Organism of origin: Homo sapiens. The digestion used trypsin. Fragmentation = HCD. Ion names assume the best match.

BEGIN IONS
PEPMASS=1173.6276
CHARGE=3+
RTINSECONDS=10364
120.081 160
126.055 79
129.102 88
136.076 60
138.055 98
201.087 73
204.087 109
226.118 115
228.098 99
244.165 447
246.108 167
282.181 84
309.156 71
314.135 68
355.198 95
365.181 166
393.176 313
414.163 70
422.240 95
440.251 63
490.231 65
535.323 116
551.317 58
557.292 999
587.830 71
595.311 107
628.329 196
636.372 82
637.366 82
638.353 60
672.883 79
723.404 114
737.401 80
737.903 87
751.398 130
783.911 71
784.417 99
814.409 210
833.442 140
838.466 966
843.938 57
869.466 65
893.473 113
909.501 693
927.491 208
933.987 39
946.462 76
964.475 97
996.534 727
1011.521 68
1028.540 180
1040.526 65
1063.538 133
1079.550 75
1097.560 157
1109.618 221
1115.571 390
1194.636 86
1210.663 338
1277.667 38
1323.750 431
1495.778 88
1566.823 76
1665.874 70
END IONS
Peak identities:
m/z 244.17: y2 +PK
m/z 557.29: y5 +PSE
m/z 628.33: y6 +A
m/z 838.47: y8 +PI
m/z 909.50: y9 +A
m/z 996.53: y10 +S
m/z 1109.62: y11 +L
m/z 1210.66: y12 +T
m/z 1323.75: y13 +I
m/z 246.11: b3 +SSA
m/z 393.18: b4 +F
m/z 490.23: b5 +P
m/z 814.41: b8 +PNL
m/z 927.49: b9 +L
m/z 1028.54: b10 +T
m/z 1115.57: b11 +S
m/z 1495.78: b15
m/z 1566.82: b16 +A
m/z 1665.87: b17 +V
m/z 129.10: y1-H2O
m/z 355.20: y3-H2O
m/z 723.40: y7-H2O
m/z 228.10: b3-H2O
m/z 1011.52: b10-NH3
m/z 1097.56: b11-H2O
m/z 365.18: a4
m/z 201.09: AE internal
m/z 282.18: API internal
m/z 309.16: PPN internal
m/z 314.14: PSE internal
m/z 422.24: PPNL internal
m/z 535.32: PPNLL internal
m/z 551.32: PPSVAV internal
m/z 595.31: PIAPSE internal
m/z 636.37: PPNLLT internal
m/z 120.08: Imm-F
Putative peptide: SSAFPPNLLTSPPSVAVAESGSVITLSAPIAPSEPK
Reliability: 99%
Calculated mass: 3517.8556 Da
Mass error: +1.5 ppm
Matched intensity: 78%
Bond coverage: 19 of 35
Species: Homo sapiens